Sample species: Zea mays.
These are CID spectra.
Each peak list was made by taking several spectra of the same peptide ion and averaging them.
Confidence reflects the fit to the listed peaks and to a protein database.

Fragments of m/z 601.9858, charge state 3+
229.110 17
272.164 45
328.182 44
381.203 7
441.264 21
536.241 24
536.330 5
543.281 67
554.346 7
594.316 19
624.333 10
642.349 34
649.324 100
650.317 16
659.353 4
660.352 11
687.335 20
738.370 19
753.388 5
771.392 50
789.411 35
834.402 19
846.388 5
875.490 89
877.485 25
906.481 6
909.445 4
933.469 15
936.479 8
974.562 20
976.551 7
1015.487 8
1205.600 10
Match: TNIPPTFPFFVGVDPR 0.99
Modifications: none; Molecular formula: C87H126N20O22; Monoisotopic mass: 1802.9356 Da; Share of listed intensity explained: 38%; Order not fixed by the main ion series: T1-I3, P4-T6, G12-D14, P15-R16
Annotated peaks:
229.110 17 n/a
272.164 45 y2
328.182 44 n/a
381.203 7 n/a
441.264 21 n/a
536.241 24 n/a
536.330 5 n/a
543.281 67 y5
554.346 7 n/a
594.316 19 n/a
624.333 10 b6
642.349 34 y6
649.324 100 n/a
650.317 16 n/a
659.353 4 n/a
660.352 11 n/a
687.335 20 internal PPTFPF
738.370 19 y13++
753.388 5 b7-H2O
771.392 50 b7
789.411 35 y7
834.402 19 n/a
846.388 5 n/a
875.490 89 n/a
877.485 25 n/a
906.481 6 n/a
909.445 4 n/a
933.469 15 n/a
936.479 8 y8
974.562 20 n/a
976.551 7 n/a
1015.487 8 n/a
1205.600 10 n/a